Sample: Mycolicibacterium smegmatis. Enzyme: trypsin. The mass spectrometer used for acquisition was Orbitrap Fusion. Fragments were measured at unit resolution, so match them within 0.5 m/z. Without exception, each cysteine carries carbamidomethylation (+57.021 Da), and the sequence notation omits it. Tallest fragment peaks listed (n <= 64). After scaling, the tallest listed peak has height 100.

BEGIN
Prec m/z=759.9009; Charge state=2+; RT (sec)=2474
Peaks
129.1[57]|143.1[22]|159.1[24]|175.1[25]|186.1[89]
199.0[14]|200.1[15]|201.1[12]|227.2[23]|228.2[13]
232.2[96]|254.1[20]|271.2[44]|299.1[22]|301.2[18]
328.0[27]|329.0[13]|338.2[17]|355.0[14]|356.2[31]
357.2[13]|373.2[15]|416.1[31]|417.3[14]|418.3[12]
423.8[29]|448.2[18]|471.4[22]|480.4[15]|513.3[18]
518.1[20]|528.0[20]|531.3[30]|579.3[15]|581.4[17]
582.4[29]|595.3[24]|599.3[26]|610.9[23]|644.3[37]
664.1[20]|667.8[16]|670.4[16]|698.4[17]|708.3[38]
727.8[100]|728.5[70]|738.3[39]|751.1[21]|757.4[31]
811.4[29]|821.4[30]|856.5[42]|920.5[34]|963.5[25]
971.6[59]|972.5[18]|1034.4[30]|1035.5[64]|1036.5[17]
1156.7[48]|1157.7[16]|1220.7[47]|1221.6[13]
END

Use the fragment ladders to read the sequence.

A precursor at m/z 759.9009 with charge 2+ means a neutral mass of 1517.787 Da.

y series, C-terminal end first, starting from the mass of water plus a proton (19.018):
y1 175.1: +156.1 = R
y2 232.2: +57.1 = G
y4 448.2: +216.0 = a gap, perhaps D + T, or E + S
y5 595.3: +147.1 = maybe F, or M(+15.99)
y6 708.3: +113.0 = L/I
y7 821.4: +113.1 = L/I
y8 920.5: +99.1 = V
y9 1035.5: +115.0 = D
y11 1220.7: +185.2 = a gap, perhaps A + N, or G + K/Q
Last y ion to whole peptide (MH+): 298.1 = a gap, not read here

b-ion ladder, read starting at the N-terminus, from a single proton (1.007):
b? 129.1: +128.1 = a gap, perhaps K/Q, or A + G
b? 186.1: +57.0 = G
b? 299.1: +113.0 = L/I
b? 356.2: +57.1 = G
b? 599.3: +243.1 = a gap, perhaps D + K/Q, or E + N, or G + W, or R + S
b? 698.4: +99.1 = V
b? 811.4: +113.0 = L/I

From b 356.2, y 1035.5 and the neutral mass: 128.1 = K/Q

Partial sequence: [128.1]GLG(K/Q)DVLL[147.1][216.0]GR. Any L could be I.

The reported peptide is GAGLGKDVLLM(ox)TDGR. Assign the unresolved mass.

The gap of 128.1 is GA, calculated 128.059.
The gap of 147.1 is M(ox), calculated 147.035.
The gap of 216.0 is TD, calculated 216.075.
Whole peptide: calculated 1517.787 Da, measured 1517.787.

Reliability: confident, 99%
Interpreted peaks: 175.1 -> y1 | 232.2 -> y2 | 448.2 -> y4 | 595.3 -> y5 | 708.3 -> y6 | 821.4 -> y7 | 920.5 -> y8 | 1035.5 -> y9 | 1220.7 -> y11 | 610.9 -> y11++ | 129.1 -> b2 | 186.1 -> b3 | 299.1 -> b4 | 356.2 -> b5 | 599.3 -> b7 | 698.4 -> b8 | 811.4 -> b9 | 338.2 -> b5-H2O | 581.4 -> b7-H2O | 271.2 -> a4 | 670.4 -> a8 | 582.4 -> y10++ or b7-NH3 | 751.1 -> prec-H2O++ | 1036.5 -> y9 isotope | 1221.6 -> y11 isotope